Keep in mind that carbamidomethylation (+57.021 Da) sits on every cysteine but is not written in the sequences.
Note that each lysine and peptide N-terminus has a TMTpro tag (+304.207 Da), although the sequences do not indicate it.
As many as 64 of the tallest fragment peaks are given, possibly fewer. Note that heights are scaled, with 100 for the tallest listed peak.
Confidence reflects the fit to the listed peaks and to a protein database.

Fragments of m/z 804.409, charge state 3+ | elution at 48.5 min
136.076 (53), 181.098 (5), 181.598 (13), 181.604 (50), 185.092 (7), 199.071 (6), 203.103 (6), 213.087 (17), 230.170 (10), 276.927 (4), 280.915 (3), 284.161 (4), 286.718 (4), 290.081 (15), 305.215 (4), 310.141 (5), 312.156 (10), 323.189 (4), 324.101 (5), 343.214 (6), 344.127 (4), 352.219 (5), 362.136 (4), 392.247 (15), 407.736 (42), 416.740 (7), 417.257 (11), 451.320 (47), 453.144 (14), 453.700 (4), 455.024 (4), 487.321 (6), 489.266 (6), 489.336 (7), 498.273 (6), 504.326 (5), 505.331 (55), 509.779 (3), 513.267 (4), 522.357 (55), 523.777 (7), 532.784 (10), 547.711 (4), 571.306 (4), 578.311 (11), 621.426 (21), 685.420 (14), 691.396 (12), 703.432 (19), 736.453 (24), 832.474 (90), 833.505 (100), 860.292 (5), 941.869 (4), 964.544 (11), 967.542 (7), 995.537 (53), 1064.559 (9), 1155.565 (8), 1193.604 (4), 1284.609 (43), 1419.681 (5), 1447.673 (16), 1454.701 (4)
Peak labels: 136.076 [imm Y], 185.092 [internal PD-28], 213.087 [internal PD], 290.081 [internal CE], 305.215 [intact tag], 312.156 [internal PDV], 324.101 [internal YC], 344.127 [internal MPD], 392.247 [b(1)], 417.257 [y(5)^2+], 451.320 [y(1)], 453.144 [internal EYC], 487.321 [b(2)-18], 505.331 [b(2)], 522.357 [y(2)], 621.426 [y(3)], 685.420 [b(4)-18], 703.432 [b(4)], 736.453 [y(4)], 832.474 [b(5)], 833.505 [y(5)], 964.544 [y(6)], 967.542 [a(6)], 995.537 [b(6)], 1155.565 [b(7)], 1284.609 [b(8)], 1419.681 [a(9)], 1447.673 [b(9)]
Rank 1: SLPTEYCEYMPDVAK
Probability correct: 0.99
Modifications: only the fixed ones | Chemical formula: C95[13C]14H169N19[15N]4O33S2 | Calculated monoisotopic mass: 2410.2046 Da | Share of listed intensity explained: 72% | Bond coverage: 13 of 14 | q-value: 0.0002 | Species: Mus musculus | Peptide ends: one end was not made by the enzyme

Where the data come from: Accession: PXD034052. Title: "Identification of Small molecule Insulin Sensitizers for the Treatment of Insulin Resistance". Derived from Mus musculus. Proteolysis: trypsin. Instrument: Orbitrap Eclipse, HCD.